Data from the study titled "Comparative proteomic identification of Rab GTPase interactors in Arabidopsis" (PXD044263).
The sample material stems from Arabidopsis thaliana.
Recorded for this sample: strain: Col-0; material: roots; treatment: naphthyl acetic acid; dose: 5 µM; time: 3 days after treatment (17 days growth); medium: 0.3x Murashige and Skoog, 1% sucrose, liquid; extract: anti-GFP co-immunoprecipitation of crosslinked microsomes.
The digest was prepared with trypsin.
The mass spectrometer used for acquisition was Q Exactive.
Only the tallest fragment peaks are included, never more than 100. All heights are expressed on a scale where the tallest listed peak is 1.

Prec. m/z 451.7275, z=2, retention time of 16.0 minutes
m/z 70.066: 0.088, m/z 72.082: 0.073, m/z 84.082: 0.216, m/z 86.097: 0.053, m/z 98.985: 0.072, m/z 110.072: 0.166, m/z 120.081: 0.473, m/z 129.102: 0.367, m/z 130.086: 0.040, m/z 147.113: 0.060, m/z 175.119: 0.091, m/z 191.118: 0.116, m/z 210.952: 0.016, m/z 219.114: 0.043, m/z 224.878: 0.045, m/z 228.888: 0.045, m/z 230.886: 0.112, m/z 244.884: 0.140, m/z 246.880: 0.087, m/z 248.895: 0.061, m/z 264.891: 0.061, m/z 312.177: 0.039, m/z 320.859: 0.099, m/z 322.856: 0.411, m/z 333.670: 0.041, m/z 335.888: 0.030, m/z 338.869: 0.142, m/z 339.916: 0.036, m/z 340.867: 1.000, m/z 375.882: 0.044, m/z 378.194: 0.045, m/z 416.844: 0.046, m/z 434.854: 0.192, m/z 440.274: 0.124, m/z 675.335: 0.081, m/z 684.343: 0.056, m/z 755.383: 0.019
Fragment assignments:
F immonium: 120.081
y1-H2O: 129.102
K-NH3 immonium: 84.082
H immonium: 110.072
y3: 440.274
a2: 191.118
y1: 147.113
y5: 684.343
y6^2: 378.194
b2: 219.114
y5-H2O^2: 333.670
y1-NH3: 130.086
y6: 755.383
Proposed sequence: FAEDHRK
Confidence in the match: 95%
Molecular formula: C39H59N13O12
Mass error: -0.2 ppm
Matched intensity: 37%
Bonds covered: 4 of 6
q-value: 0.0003
Residues whose order the peaks leave open: E3-D4, H5-R6